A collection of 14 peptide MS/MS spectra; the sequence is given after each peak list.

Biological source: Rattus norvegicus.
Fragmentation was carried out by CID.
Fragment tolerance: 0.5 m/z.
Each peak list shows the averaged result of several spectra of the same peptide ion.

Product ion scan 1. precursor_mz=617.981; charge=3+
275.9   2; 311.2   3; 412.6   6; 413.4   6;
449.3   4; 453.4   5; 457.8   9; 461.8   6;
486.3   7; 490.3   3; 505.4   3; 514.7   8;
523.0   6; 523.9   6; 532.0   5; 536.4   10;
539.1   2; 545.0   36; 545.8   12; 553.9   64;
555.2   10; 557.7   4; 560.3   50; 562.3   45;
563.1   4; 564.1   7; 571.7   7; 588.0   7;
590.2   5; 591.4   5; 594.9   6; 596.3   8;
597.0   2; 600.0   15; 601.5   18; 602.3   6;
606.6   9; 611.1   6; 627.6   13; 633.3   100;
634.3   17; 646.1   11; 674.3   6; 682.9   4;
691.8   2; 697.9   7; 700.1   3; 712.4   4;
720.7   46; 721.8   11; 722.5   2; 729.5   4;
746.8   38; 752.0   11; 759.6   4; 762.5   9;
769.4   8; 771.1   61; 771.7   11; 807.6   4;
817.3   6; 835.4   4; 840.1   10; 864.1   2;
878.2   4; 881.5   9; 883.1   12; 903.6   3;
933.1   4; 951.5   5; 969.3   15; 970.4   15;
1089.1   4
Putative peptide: SSHTWVALSHIAGLCNR
Reliability: 99%
Other contenders: none in contention
Peak labels: 545.0 [b10-H2O++], 553.9 [b10++], 560.3 [y15+++ or b16+++], 562.3 [y5+], 601.5 [b11-H2O++], 627.6 [y12++], 633.3 [y6+], 634.3 [y6+ isotope], 646.1 [b12++], 674.3 [b13++], 720.7 [y13++], 769.4 [b7+], 771.1 [y14++], 883.1 [y16++], 969.3 [b9+], 970.4 [y9+]

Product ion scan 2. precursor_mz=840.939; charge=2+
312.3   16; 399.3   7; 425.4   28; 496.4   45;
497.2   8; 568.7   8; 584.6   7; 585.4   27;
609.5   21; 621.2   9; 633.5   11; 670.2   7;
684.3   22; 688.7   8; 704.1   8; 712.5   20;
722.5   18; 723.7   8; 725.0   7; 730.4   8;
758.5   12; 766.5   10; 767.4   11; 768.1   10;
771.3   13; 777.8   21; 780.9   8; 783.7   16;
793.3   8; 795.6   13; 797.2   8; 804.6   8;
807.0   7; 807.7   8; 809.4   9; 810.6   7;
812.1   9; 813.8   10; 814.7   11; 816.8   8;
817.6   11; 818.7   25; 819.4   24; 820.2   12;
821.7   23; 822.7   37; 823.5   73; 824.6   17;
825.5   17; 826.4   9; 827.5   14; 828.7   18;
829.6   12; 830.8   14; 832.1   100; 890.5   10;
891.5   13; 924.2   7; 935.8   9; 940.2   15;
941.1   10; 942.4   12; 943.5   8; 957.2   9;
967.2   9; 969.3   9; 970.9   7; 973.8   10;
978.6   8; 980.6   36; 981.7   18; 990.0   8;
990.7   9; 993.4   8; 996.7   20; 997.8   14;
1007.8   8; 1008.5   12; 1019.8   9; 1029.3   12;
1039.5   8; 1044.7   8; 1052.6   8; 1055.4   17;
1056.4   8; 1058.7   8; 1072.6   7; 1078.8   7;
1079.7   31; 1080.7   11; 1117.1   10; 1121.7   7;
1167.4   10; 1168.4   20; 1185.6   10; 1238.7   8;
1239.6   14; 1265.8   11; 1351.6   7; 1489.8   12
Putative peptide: QESAWVEELLALHR
Reliability: 99%
Other contenders: none in contention
Peak labels: 312.3 [y2+], 399.3 [b4-NH3+], 425.4 [y3+], 496.4 [y4+], 497.2 [y4+ isotope], 585.4 [b5-NH3+], 609.5 [y5+], 633.5 [y10++], 684.3 [b6-NH3+], 712.5 [y12++], 722.5 [y6+], 832.1 [prec-H2O++], 980.6 [y8+], 981.7 [y8+ isotope], 1072.6 [b9+], 1079.7 [y9+], 1080.7 [y9+ isotope], 1185.6 [b10+], 1238.7 [b11-H2O+], 1265.8 [y10+], 1489.8 [b13-NH3+]

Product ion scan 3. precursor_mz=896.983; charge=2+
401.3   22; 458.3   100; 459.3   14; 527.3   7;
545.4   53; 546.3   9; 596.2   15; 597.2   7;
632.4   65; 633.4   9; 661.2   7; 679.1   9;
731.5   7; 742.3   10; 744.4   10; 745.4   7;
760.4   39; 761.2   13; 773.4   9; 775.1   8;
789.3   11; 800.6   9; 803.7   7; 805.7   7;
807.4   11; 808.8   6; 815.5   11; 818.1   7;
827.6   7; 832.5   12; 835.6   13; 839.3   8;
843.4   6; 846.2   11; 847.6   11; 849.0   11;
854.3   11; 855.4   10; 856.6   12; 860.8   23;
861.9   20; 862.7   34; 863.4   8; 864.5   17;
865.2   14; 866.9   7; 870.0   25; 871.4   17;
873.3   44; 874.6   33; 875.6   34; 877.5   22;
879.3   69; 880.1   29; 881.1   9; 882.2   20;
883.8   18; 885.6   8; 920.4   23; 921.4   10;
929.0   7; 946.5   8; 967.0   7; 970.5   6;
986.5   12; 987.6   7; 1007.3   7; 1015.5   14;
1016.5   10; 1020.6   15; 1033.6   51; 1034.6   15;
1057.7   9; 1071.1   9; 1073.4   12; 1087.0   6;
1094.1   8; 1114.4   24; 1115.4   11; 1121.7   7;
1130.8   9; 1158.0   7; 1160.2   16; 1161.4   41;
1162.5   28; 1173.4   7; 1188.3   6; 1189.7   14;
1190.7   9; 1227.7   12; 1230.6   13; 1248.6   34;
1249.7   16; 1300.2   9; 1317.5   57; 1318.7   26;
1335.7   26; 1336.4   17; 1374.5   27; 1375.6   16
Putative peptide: TFFAVIGALLQSSGPER
Reliability: 99%
Other contenders: none in contention
Peak labels: 401.3 [y3+], 458.3 [y4+], 459.3 [y4+ isotope], 527.3 [y5-H2O+], 545.4 [y5+], 546.3 [y5+ isotope], 632.4 [y6+], 633.4 [y6+ isotope], 661.2 [b6-H2O+], 742.3 [y7-H2O+], 760.4 [y7+], 807.4 [b8+], 873.3 [y8+], 920.4 [b9+], 921.4 [b9+ isotope], 986.5 [y9+], 987.6 [y9+ isotope], 1015.5 [b10-H2O+], 1016.5 [b10-H2O+ isotope], 1033.6 [b10+], 1034.6 [b10+ isotope], 1057.7 [y10+], 1114.4 [y11+], 1115.4 [y11+ isotope], 1161.4 [b11+], 1162.5 [b11+ isotope], 1227.7 [y12+], 1230.6 [b12-H2O+], 1248.6 [b12+], 1249.7 [b12+ isotope], 1335.7 [b13+]

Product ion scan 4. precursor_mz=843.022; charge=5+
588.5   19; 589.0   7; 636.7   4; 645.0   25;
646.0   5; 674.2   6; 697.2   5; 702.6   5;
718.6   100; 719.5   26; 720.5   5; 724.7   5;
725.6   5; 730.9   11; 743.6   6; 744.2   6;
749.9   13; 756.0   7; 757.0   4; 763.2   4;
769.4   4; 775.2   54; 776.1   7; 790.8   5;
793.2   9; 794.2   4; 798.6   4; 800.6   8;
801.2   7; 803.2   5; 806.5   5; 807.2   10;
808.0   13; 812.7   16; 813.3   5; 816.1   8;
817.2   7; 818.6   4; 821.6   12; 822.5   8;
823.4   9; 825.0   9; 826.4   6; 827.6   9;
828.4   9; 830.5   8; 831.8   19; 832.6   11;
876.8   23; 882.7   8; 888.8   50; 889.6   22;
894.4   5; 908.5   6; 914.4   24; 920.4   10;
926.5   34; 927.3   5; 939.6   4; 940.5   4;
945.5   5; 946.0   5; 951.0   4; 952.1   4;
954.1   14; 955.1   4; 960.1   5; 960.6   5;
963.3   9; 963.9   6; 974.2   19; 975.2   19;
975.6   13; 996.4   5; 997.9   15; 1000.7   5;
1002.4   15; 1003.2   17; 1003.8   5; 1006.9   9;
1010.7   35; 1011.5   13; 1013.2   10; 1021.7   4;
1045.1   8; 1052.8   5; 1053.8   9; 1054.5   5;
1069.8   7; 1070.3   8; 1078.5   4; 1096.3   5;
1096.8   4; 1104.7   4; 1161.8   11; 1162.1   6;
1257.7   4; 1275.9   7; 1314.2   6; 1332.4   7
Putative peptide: TSWNIHQPGEGDVREEALSTGGLDLIFLPGLGFDKDGNR
Reliability: 90%
Other contenders: none in contention
Peak labels: 588.5 [y11++], 645.0 [y12++], 718.6 [y13++], 812.7 [b23+++], 888.8 [b25+++ or y16++], 908.5 [y8+], 926.5 [b26+++], 954.1 [b17++], 974.2 [y18++], 1002.4 [y19++ or y28+++], 1010.7 [b18++], 1078.5 [y10+], 1161.8 [b22++]

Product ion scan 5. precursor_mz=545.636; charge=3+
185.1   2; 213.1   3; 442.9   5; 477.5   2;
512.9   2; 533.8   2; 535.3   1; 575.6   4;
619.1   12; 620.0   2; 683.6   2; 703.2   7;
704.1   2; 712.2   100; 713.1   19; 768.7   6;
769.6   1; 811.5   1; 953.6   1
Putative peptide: VLGESPVPHTMLNLK
Reliability: 90%
Other contenders: none in contention
Peak labels: 185.1 [a2+], 213.1 [b2+], 575.6 [y10++], 619.1 [y11++], 712.2 [y13++], 768.7 [y14++], 953.6 [y8+]

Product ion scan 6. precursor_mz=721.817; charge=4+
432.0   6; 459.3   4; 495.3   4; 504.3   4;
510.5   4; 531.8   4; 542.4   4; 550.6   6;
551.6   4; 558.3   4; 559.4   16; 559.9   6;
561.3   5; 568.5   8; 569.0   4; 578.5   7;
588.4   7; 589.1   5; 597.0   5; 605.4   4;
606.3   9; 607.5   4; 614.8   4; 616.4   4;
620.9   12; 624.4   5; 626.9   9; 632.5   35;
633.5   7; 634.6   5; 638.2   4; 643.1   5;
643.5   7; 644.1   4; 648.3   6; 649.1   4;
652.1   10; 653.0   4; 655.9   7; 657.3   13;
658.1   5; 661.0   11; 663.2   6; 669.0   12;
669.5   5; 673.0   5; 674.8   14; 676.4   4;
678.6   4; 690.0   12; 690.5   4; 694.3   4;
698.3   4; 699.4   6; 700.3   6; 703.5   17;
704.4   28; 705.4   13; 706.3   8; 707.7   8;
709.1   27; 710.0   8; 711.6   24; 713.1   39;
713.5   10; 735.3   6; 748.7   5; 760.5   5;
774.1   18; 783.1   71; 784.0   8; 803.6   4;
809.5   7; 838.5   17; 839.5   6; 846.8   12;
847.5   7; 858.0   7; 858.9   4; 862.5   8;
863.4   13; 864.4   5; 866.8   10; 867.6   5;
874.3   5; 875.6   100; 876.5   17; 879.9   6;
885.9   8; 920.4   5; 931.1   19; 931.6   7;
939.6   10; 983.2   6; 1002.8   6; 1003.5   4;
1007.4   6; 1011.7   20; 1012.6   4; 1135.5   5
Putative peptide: TKNDFEQGSQGQEGDSNAEGEDKAAGSK
Reliability: 99%
Other contenders: none in contention
Peak labels: 459.3 [b4+], 561.3 [y6+], 606.3 [b5+], 626.9 [y19+++], 632.5 [y13++], 661.0 [b12++], 674.8 [y21+++], 676.4 [y7+], 690.0 [y14++], 735.3 [b6+], 783.1 [y16++], 846.8 [y17++], 862.5 [y9+], 863.4 [b7+], 864.4 [b7+ isotope], 875.6 [y18++], 885.9 [y26+++], 920.4 [b8+], 939.6 [y19++], 1007.4 [b9+], 1011.7 [y21++], 1135.5 [b10+]

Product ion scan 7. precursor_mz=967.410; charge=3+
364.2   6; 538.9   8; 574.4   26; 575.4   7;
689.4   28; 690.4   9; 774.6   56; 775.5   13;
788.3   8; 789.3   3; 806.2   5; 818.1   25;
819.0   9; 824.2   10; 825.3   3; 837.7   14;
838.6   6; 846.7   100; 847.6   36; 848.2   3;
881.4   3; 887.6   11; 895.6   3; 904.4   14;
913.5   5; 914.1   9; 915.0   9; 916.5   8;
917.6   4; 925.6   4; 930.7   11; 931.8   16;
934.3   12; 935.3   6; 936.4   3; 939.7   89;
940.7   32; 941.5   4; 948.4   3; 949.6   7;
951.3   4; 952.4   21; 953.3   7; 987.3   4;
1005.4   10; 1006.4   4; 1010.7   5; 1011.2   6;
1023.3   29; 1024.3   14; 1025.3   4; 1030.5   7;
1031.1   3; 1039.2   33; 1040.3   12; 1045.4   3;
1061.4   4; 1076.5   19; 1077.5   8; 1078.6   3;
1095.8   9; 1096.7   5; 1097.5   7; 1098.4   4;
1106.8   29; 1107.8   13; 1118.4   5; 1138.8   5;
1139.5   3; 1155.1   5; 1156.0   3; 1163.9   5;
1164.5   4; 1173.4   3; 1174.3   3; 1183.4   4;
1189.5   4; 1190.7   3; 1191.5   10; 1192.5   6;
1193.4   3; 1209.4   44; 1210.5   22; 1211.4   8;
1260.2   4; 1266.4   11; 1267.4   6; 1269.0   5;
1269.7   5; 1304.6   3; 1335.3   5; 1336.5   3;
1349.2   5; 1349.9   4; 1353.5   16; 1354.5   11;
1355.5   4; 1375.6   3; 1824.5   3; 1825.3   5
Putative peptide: SEC(+57.02)C(+57.02)SSLGAAWGSPC(+57.02)TIC(+57.02)QVDPIC(+57.02)GK
Reliability: 99%
Other contenders: none in contention
Peak labels: 364.2 [y3+], 538.9 [y9++], 574.4 [y5+], 575.4 [y5+ isotope], 689.4 [y6+], 690.4 [y6+ isotope], 774.6 [y13++], 788.3 [y7+], 789.3 [y7+ isotope], 818.1 [y14++], 824.2 [b7+], 825.3 [b7+ isotope], 846.7 [y15++], 881.4 [b8+], 916.5 [y8+], 917.6 [y8+ isotope], 930.7 [y16-H2O++], 934.3 [b9-H2O+], 935.3 [b9-H2O+ isotope], 939.7 [y16++], 952.4 [b9+], 953.3 [b9+ isotope], 1005.4 [b10-H2O+], 1006.4 [b10-H2O+ isotope], 1010.7 [y18++], 1023.3 [b10+], 1024.3 [b10+ isotope], 1039.2 [y19++], 1076.5 [y9+], 1077.5 [y9+ isotope], 1095.8 [y20++], 1106.8 [b20++], 1189.5 [y10+], 1191.5 [b11-H2O+], 1192.5 [b11-H2O+ isotope], 1209.4 [b11+], 1210.5 [b11+ isotope], 1266.4 [b12+], 1267.4 [b12+ isotope], 1269.0 [b23++], 1349.2 [b24++], 1353.5 [b13+], 1354.5 [b13+ isotope]

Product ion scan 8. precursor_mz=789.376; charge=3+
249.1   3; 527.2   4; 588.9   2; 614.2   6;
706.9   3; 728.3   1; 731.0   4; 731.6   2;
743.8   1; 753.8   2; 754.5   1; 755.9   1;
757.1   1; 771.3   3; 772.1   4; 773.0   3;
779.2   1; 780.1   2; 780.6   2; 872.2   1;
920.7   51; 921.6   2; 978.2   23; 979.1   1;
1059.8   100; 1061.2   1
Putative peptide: TFYDPGEQIVYSC(+57.02)KPGYVSR
Reliability: 90%
Other contenders: none in contention
Peak labels: 249.1 [b2+], 527.2 [b4+], 614.2 [y16+++], 772.1 [b13-H2O++], 920.7 [y16++], 978.2 [y17++], 1059.8 [y18++]

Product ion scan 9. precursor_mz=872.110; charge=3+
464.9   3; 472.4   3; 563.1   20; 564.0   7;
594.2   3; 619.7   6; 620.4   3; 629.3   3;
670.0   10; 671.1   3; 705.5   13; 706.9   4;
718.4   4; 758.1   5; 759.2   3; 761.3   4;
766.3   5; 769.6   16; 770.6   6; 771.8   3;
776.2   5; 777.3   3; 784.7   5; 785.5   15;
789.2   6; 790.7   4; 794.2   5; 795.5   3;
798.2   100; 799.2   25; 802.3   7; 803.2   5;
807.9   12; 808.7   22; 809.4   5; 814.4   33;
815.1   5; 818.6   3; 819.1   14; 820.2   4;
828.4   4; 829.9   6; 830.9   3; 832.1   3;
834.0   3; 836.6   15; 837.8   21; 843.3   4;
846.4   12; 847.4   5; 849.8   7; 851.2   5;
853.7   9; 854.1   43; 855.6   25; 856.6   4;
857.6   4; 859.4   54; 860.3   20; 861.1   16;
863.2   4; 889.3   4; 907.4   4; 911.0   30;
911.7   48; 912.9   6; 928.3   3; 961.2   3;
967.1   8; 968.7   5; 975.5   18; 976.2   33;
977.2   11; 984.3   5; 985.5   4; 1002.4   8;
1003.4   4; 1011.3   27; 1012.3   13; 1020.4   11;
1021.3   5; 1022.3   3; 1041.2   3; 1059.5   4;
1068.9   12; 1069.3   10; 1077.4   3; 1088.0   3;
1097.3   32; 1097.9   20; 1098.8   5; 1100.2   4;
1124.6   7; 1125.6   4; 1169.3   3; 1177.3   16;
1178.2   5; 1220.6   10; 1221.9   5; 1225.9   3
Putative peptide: SSSC(+57.02)GDAELLGQATLPVGSPSKPLSR
Reliability: 99%
Other contenders: none in contention
Peak labels: 472.4 [y4+], 563.1 [y11++], 594.2 [b6+], 670.0 [y13++], 705.5 [y14++], 769.6 [y15++], 785.5 [b16-H2O++ or y23+++], 794.2 [b8+], 798.2 [y16++], 814.4 [y24+++], 907.4 [b9+], 911.0 [y18++], 975.5 [y19++], 1002.4 [b10-H2O+ or y20-H2O++], 1011.3 [y20++], 1020.4 [b10+], 1021.3 [b10+ isotope], 1068.9 [y21++], 1077.4 [b11+], 1097.3 [y22++], 1124.6 [y11+], 1125.6 [y11+ isotope], 1177.3 [y23++ or b24++]

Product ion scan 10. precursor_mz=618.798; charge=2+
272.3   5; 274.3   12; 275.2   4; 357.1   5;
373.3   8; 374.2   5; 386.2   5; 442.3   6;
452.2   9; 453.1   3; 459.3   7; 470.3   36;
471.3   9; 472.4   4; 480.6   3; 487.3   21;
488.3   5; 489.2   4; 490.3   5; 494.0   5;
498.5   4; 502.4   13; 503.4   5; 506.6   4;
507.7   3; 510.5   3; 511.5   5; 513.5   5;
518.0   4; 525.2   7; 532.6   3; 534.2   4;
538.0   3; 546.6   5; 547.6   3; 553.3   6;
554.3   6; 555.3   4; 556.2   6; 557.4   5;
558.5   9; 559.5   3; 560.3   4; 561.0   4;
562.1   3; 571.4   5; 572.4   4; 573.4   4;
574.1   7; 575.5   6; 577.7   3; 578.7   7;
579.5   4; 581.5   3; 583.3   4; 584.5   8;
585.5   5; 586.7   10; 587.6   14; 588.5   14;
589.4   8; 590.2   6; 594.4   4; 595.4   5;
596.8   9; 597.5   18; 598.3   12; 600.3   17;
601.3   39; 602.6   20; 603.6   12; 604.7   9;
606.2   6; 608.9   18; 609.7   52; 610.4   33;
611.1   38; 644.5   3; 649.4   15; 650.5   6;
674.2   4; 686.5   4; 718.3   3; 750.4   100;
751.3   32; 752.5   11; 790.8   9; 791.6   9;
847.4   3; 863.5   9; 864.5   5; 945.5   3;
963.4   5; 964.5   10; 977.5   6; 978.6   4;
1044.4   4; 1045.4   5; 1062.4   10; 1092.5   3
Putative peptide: SGDNITM(+15.99)EVVR
Reliability: 99%
Other contenders: none in contention
Peak labels: 274.3 [y2+], 357.1 [b4-NH3+], 373.3 [y3+], 374.2 [b4+], 470.3 [b5-NH3+], 471.3 [b5-NH3+ isotope], 487.3 [b5+], 488.3 [b5+ isotope], 502.4 [y4+], 503.4 [y4+ isotope], 571.4 [b6-NH3+], 609.7 [prec-H2O++], 649.4 [y5+], 650.5 [y5+ isotope], 718.3 [b7-NH3+], 750.4 [y6+], 751.3 [y6+ isotope], 847.4 [b8-NH3+], 863.5 [y7+], 945.5 [b9-H2O+], 963.4 [b9+], 977.5 [y8+], 978.6 [y8+ isotope], 1062.4 [b10+]

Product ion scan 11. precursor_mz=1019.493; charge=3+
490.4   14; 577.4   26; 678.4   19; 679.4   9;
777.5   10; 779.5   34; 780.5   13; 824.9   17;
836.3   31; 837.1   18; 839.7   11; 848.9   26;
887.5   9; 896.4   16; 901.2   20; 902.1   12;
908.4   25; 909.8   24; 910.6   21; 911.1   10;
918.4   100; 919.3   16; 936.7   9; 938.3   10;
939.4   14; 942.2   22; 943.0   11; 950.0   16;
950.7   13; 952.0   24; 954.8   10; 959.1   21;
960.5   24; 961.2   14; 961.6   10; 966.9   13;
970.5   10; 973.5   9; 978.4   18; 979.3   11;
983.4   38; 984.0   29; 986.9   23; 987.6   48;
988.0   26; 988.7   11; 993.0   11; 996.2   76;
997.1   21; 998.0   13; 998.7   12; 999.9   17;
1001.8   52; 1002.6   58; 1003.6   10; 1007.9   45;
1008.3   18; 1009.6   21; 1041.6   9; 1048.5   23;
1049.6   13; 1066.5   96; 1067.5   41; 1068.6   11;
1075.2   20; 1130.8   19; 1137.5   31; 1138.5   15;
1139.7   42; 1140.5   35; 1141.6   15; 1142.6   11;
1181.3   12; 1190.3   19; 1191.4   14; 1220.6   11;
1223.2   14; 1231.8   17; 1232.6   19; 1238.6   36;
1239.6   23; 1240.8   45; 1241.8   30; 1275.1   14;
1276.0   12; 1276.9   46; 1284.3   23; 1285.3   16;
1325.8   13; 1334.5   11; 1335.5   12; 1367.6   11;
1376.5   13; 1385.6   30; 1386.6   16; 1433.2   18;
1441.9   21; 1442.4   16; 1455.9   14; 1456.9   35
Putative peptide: SEFHLENLAVC(+57.02)GSNLFTAGTETTSTTLR
Reliability: 99%
Other contenders: none in contention
Peak labels: 490.4 [y4+], 577.4 [y5+], 678.4 [y6+], 779.5 [y7+], 780.5 [y7+ isotope], 836.3 [b15++], 908.4 [y8+], 909.8 [b16++], 959.1 [y18++], 960.5 [b17++], 970.5 [b8+], 996.2 [b18++], 1009.6 [y9+], 1048.5 [y10-H2O+], 1049.6 [y10-H2O+ isotope], 1066.5 [y10+], 1067.5 [y10+ isotope], 1075.2 [b20++], 1137.5 [y11+], 1138.5 [y11+ isotope], 1139.7 [b21++], 1190.3 [b22++], 1220.6 [y12-H2O+], 1238.6 [y12+], 1239.6 [y12+ isotope], 1240.8 [b23++], 1284.3 [b24++], 1334.5 [b25++], 1367.6 [y13-H2O+], 1385.6 [y13+], 1386.6 [y13+ isotope], 1441.9 [b27++]

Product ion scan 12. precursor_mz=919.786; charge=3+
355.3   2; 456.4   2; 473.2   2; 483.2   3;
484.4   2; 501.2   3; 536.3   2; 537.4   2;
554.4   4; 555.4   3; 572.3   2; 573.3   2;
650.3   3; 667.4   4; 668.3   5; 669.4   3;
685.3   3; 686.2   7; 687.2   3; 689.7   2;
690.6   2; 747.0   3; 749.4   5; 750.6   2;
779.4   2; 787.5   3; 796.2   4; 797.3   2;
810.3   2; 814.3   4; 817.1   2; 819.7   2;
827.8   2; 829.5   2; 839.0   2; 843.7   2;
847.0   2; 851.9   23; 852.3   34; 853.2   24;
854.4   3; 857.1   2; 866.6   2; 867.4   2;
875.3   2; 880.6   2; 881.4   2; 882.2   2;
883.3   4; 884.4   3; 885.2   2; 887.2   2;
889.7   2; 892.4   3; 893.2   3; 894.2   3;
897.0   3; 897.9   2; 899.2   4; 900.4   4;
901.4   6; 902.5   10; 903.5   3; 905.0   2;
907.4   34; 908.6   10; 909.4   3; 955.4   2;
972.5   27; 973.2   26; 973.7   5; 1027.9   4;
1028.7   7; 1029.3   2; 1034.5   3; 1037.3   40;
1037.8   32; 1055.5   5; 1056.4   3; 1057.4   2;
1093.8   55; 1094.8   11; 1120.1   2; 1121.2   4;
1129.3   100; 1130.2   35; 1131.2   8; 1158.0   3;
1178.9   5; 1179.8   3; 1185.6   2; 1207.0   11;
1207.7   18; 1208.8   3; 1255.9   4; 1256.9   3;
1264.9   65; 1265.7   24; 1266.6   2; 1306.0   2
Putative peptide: TQDGVALEIQPLNSQEGLDSEEKEK
Reliability: 99%
Other contenders: none in contention
Peak labels: 483.2 [b5-H2O+], 501.2 [b5+], 572.3 [b6+], 667.4 [b7-H2O+], 685.3 [b7+], 749.4 [y6+], 750.6 [y6+ isotope], 814.3 [b8+], 852.3 [y15++], 972.5 [y17++], 1034.5 [y9+], 1037.3 [y18++], 1055.5 [b10+], 1056.4 [b10+ isotope], 1093.8 [y19++], 1129.3 [y20++], 1207.0 [y22++], 1264.9 [y23++]

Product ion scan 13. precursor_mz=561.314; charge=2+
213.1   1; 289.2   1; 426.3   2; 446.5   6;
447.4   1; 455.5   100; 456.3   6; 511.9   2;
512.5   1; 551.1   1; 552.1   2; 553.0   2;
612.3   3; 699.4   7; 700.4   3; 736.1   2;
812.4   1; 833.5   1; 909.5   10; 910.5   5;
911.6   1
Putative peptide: VLPLSWHNR
Reliability: 99%
Other contenders: none in contention
Peak labels: 289.2 [y2+], 426.3 [y3+], 446.5 [y7-H2O++], 455.5 [y7++], 511.9 [y8++], 612.3 [y4+], 699.4 [y5+], 700.4 [y5+ isotope], 833.5 [b7+], 909.5 [y7+], 910.5 [y7+ isotope]

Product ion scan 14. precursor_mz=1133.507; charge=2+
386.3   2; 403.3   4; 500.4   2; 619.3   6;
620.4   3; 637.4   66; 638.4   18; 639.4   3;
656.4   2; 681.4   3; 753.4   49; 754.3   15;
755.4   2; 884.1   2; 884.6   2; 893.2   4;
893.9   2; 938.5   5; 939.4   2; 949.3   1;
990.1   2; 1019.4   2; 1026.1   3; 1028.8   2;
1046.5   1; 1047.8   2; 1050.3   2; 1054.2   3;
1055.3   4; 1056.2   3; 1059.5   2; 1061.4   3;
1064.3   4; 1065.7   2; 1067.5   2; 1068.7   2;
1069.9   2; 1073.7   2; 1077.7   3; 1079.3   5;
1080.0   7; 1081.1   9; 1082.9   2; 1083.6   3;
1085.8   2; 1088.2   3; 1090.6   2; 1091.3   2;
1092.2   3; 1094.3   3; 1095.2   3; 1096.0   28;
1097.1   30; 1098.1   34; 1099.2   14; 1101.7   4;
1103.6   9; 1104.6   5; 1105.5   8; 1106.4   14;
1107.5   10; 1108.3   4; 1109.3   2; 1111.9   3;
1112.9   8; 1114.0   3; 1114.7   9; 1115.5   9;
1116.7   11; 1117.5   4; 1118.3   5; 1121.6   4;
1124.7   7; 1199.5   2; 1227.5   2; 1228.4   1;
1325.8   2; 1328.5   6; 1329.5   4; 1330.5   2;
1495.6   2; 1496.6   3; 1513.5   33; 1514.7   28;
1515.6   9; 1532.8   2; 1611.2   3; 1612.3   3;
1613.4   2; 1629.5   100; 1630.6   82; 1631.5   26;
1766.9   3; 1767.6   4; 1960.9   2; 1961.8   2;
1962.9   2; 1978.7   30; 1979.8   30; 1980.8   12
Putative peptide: SQHERDPWYEWDHPDLR
Reliability: 99%
Other contenders: none in contention
Peak labels: 386.3 [y3-NH3+], 403.3 [y3+], 500.4 [y4+], 619.3 [y5-H2O+], 637.4 [y5+], 753.4 [b6+], 754.3 [b6+ isotope], 893.2 [y13++], 938.5 [y7+], 939.4 [y7+ isotope], 1026.1 [y15++], 1067.5 [y8+], 1081.1 [y16-H2O++], 1124.7 [prec-H2O++], 1199.5 [b9+], 1328.5 [b10+], 1329.5 [b10+ isotope], 1495.6 [y11-H2O+], 1513.5 [y11+], 1629.5 [b12+], 1630.6 [b12+ isotope], 1960.9 [b15-H2O+], 1978.7 [b15+], 1979.8 [b15+ isotope]